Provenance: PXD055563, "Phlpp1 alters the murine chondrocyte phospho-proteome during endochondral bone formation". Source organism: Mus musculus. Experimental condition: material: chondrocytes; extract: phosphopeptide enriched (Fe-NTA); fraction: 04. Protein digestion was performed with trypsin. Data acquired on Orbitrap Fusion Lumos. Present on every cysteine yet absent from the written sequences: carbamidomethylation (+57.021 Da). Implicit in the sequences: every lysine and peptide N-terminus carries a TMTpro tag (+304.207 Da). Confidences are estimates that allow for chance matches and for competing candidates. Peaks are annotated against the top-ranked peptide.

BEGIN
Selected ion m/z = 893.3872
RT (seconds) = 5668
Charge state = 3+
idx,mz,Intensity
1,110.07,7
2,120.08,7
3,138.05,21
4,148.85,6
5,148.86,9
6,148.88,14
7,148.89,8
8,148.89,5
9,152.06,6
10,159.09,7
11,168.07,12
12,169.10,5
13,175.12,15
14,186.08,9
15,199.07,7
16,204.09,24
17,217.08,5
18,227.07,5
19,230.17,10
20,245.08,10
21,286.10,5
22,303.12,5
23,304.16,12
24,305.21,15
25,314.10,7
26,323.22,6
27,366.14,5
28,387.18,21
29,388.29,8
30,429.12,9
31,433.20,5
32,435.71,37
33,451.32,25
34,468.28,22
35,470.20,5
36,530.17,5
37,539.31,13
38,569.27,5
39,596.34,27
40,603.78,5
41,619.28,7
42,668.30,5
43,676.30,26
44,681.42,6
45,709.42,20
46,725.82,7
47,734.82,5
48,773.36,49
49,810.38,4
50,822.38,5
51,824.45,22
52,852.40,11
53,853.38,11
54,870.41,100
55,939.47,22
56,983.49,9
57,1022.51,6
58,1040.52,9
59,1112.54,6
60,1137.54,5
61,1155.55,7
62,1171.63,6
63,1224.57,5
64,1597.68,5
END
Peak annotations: 175.12: y1 +R | 304.16: y2 +E | 433.20: y3 +E | 619.28: y4 +W | 676.30: y5 +G | 773.36: y6 +P | 387.18: y6 2+ | 870.41: y7 +P | 435.71: y7 2+ | 983.49: y8 +L | 1112.54: y9 +E | 468.28: b1 +Y | 539.31: b2 +A | 596.34: b3 +G | 709.42: b4 +L | 824.45: b5 +D | 939.47: b6 +D | 1040.52: b7 +T | 1155.55: b8 +D | 852.40: y7-H2O | 853.38: y7-NH3 | 1022.51: b7-H2O | 1137.54: b8-H2O | 1224.57: b9-H3PO4 | 1597.68: b12-H3PO4 | 681.42: a4 | 199.07: int DT-H2O | 217.08: int DT | 227.07: int ED-H2O | 245.08: int ED | 470.20: int PGWE | 159.09: imm. W | 305.21: cleaved tag
Plausible peptides:
1. YAGLDDTDS[Phospho]EDELPPGWEER (fairly high, 95%)
PTMs: phosphorylation on S9; Molecular formula: C106[13C]7H166N25[15N]2O46P; Monoisotopic mass: 2677.1393 Da; Precursor mass error: +0.2 ppm; Explained intensity: 67%; Cleavages seen: 17 of 19; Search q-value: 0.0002; Protein: WW domain-containing oxidoreductase (Wwox, Q91WL8); Residues: 6-25; Stretches of unproven order: S9-D11